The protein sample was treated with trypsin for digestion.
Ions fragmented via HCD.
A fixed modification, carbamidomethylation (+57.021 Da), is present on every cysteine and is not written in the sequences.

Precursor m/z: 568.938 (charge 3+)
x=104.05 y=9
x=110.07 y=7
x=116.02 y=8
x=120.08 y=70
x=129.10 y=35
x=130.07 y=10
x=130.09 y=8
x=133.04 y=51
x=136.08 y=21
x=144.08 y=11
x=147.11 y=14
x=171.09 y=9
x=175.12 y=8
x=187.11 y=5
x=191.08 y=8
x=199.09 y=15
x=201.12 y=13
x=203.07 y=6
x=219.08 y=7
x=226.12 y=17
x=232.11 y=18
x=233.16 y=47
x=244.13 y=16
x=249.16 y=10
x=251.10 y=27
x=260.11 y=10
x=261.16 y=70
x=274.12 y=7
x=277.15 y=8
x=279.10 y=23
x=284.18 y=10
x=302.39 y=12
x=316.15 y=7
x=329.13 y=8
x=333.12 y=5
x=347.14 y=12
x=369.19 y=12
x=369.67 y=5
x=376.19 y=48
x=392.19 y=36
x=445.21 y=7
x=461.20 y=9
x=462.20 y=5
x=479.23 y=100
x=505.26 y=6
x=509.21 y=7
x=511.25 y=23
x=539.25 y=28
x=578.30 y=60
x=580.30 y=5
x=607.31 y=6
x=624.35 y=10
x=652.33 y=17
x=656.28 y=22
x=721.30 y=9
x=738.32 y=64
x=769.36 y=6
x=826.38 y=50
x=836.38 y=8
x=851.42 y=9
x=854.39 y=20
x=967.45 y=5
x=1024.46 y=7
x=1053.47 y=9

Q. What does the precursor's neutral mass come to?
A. Taking the proton mass 1.00728 off the m/z and then multiplying by 3 gives 1703.792 Da.

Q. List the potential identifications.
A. FLDYLSDLCVSMNK, probability 0.99

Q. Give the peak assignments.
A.
ion	m/z
y1	147.11
y3	392.19
y4	479.23
y5	578.30
y6	738.32
y6 2+	369.67
y7	851.42
y9	1053.47
b2	261.16
b3	376.19
b4	539.25
b5	652.33
b7	854.39
y1-H2O	129.10
y1-NH3	130.09
y2-NH3	244.13
y4-NH3	462.20
y6-NH3	721.30
b7-H2O	836.38
a2	233.16
a4	511.25
a5	624.35
VS internal	187.11
SM-CO internal	191.08
LS internal	201.12
SD internal	203.07
SM internal	219.08
CV-CO internal	232.11
YL-CO internal	249.16
DY-CO internal	251.10
CV internal	260.11
LC internal	274.12
YL internal	277.15
DY internal	279.10
LSD internal	316.15
CVS-H2O internal	329.13
SMN internal	333.12
CVS internal	347.14
LDYL internal	505.26
imm(M)	104.05
imm(F)	120.08
imm(C(cam))	133.04
imm(Y)	136.08